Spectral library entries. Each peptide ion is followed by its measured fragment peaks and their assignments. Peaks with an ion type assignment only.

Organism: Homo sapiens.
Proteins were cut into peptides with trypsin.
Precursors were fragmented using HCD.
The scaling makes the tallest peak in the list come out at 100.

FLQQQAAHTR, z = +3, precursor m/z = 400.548
  101.071 ... 11 "immonium Q"
  110.072 ... 5 "immonium H"
  120.081 ... 100 "immonium F"
  158.093 ... 1 "y1-NH3+"
  175.119 ... 10 "y1+"
  207.116 ... 2 "y3++"
  211.119 ... 2 "int. HT-CO"
  233.165 ... 52 "a2+"
  239.114 ... 5 "int. HT"
  242.150 ... 5 "int. LQ"
  242.635 ... 2 "y4++"
  257.125 ... 6 "int. QQ"
  261.160 ... 9 "b2+"
  276.167 ... 9 "y2+"
  278.153 ... 3 "y5++"
  333.178 ... 4 "y6-H2O++"
  333.670 ... 5 "y6-NH3++"
  342.183 ... 2 "y6++"
  397.207 ... 13 "y7-H2O++"
  397.699 ... 16 "y7-NH3++"
  406.212 ... 3 "y7++"
  413.225 ... 17 "y3+"
  461.236 ... 50 "y8-H2O++"
  461.731 ... 41 "y8-NH3++"
  470.242 ... 6 "y8++"
  484.263 ... 21 "y4+"
  518.274 ... 1 "y9-NH3++"
  526.784 ... 8 "y9++"
  555.300 ... 25 "y5+"
  665.351 ... 2 "y6-H2O+"
  666.334 ... 4 "y6-NH3+"
  683.360 ... 23 "y6+"
  794.390 ... 4 "y7-NH3+"
  811.418 ... 12 "y7+"
Match probability: 99%